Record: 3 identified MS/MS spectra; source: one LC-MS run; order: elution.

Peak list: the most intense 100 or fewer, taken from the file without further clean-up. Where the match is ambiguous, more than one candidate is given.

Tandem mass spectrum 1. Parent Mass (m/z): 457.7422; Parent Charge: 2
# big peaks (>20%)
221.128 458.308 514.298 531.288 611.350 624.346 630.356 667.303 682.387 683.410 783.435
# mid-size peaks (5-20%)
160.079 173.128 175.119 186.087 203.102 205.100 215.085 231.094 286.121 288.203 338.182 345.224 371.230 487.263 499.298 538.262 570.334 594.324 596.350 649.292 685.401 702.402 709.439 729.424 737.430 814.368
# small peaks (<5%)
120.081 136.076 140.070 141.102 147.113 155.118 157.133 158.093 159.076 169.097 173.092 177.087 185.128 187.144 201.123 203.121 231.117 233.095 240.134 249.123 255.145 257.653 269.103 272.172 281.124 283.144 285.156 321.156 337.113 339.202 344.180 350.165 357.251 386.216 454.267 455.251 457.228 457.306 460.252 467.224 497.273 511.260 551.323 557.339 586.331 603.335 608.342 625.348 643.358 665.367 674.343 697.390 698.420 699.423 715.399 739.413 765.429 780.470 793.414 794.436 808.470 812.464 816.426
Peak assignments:
  158.093 y1-NH3
  175.119 y1
  205.100 a2
  215.085 b2-H2O
  233.095 b2
  257.653 y4^2
  286.121 b3-H2O
  288.203 y2
  497.273 y4-NH3
  514.298 y4
  594.324 y5-NH3
  611.350 y5
  665.367 y6-NH3
  682.387 y6
  765.429 y7-H2O
  783.435 y7
Hits:
1. MTAPPELR | firm
Elemental formula: C39H67N11O12S | Error: +0.8 ppm | Cleavages seen: 6 of 7 | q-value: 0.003 | Precursor neutral mass: 913.470 Da

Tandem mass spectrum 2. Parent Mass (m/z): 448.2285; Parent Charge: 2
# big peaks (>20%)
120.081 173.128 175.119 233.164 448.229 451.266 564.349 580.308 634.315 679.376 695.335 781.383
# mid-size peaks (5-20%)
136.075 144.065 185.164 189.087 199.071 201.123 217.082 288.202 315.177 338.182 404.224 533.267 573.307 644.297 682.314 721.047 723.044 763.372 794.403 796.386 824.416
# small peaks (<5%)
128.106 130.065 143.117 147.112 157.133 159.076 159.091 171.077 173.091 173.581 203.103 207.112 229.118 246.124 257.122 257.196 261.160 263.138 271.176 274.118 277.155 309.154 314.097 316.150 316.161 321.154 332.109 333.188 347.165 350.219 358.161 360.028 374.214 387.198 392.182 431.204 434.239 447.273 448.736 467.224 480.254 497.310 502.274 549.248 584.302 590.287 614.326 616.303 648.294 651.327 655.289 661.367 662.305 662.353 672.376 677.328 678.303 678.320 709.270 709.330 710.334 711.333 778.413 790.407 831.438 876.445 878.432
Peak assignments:
  136.075 immonium Y
  173.128 a2
  175.119 y1
  201.123 b2
  316.150 b3
  321.154 y2-NH3
  338.182 y2
  358.161 int(DLE)
  448.229 precursor^2
  467.224 y3
  580.308 y4
  677.328 y5-H2O
  678.303 y5-NH3
  695.335 y5
  794.403 y6
Hits:
1. TVDLEYR | firm
Elemental formula: C39H62N10O14 | Error: -2.5 ppm | Cleavages seen: 6 of 6 | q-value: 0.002 | Precursor neutral mass: 894.442 Da

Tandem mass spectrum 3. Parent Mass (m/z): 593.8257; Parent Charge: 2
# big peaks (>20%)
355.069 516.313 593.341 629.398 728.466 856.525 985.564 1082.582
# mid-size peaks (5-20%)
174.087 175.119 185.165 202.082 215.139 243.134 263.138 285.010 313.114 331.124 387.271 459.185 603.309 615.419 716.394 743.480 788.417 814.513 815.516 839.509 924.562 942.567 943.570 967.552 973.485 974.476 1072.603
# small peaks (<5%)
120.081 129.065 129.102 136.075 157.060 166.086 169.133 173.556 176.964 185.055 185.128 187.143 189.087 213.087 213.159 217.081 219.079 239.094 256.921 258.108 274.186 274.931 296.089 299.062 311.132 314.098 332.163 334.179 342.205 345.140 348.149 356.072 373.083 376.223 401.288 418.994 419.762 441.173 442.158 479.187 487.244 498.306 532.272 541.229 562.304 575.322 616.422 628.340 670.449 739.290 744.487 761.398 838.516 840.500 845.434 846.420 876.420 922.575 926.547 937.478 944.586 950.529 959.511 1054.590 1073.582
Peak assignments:
  174.087 a2
  175.119 y1
  185.055 b2-NH3
  185.165 int(VL-CO)
  189.087 int(SE-CO)
  202.082 b2
  213.159 int(VL)
  215.139 int(LE-CO)
  217.081 int(SE)
  243.134 int(LE)
  258.108 int(EQ)
  274.186 y2
  313.114 b3-H2O
  314.098 b3-NH3
  331.124 b3
  345.140 int(SEQ)
  387.271 y3
  419.762 y7-H2O^2
  441.173 b4-H2O
  442.158 b4-NH3
  459.185 b4
  498.306 y4-H2O
  516.313 y4
  541.229 b5-NH3
  629.398 y5
  728.466 y6
  838.516 y7-H2O
  856.525 y7
  967.552 y8-H2O
  985.564 y8
  1054.590 y9-H2O
  1072.603 y9
Hits:
1. NSEQVLELVR | firm
Elemental formula: C50H87N15O18 | Error: +1.3 ppm | Cleavages seen: 9 of 9 | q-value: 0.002 | Precursor neutral mass: 1185.637 Da

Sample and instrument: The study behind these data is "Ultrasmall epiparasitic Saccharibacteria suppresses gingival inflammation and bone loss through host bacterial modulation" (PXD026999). The analysed material came from Schaalia odontolytica. The study asks how association with the ultrasmall epibiont Saccharibacteria (TM7) changes its host bacterium Schaalia odontolytica XH001 and its ability to induce periodontal inflammation. Cell wall proteomes of XH001 cultures with and without the TM7 epibiont (5 biological replicates each) were compared by nanoLC-MS/MS. Sample conditions: material: cell wall; medium: brain heart infusion (BHI) broth; time: 24 h growth; extract: mutanolysin-released cell wall proteins. The digest was prepared with trypsin. Analysis was carried out on Orbitrap Fusion.